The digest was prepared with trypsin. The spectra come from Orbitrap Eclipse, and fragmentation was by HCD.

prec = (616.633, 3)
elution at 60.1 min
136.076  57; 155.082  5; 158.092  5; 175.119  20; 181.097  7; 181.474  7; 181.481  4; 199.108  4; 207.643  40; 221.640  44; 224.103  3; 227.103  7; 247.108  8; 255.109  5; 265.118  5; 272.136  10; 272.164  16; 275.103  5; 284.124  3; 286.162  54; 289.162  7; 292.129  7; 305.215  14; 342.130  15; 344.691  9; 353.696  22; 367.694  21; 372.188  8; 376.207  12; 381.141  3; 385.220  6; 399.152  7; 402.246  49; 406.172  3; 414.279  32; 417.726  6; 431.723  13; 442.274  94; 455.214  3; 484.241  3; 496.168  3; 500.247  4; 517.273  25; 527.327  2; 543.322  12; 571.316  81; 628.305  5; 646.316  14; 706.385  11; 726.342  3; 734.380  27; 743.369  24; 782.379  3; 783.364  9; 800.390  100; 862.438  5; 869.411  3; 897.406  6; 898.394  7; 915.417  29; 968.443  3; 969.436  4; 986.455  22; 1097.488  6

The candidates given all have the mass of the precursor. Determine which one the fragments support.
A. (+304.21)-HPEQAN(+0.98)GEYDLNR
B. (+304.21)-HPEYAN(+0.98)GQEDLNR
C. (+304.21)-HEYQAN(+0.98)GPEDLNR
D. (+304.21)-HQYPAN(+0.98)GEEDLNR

(C)
Ion types: b and y; matched: 6 for A, 7 for B, 18 for C and 7 for D.

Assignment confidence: 99%
Assigned peaks:
m/z 136.076: immonium Y
m/z 155.082: int(GP)
m/z 158.092: y1-17
m/z 175.119: y1
m/z 199.108: int(PE-28)
m/z 221.640: b1^2
m/z 227.103: int(PE)
m/z 272.136: y2-17
m/z 284.124: int(GPE)
m/z 286.162: b2^2
m/z 289.162: y2
m/z 292.129: int(YQ)
m/z 305.215: tag ion
m/z 342.130: int(PED)
m/z 367.694: b3^2
m/z 372.188: y6^2
m/z 385.220: y3-17
m/z 399.152: int(N(+0.98)GPE)
m/z 402.246: y3
m/z 414.279: a1
m/z 431.723: b4^2
m/z 442.274: b1
m/z 455.214: int(PEDL)
m/z 500.247: y4-17
m/z 517.273: y4
m/z 543.322: a2
m/z 571.316: b2
m/z 628.305: y5-18
m/z 646.316: y5
m/z 706.385: a3
m/z 726.342: y6-17
m/z 734.380: b3
m/z 743.369: y6
m/z 782.379: y7-18
m/z 783.364: y7-17
m/z 800.390: y7
m/z 862.438: b4
m/z 897.406: y8-18
m/z 898.394: y8-17
m/z 915.417: y8
m/z 968.443: y9-18
m/z 969.436: y9-17
m/z 986.455: y9
m/z 1097.488: y10-17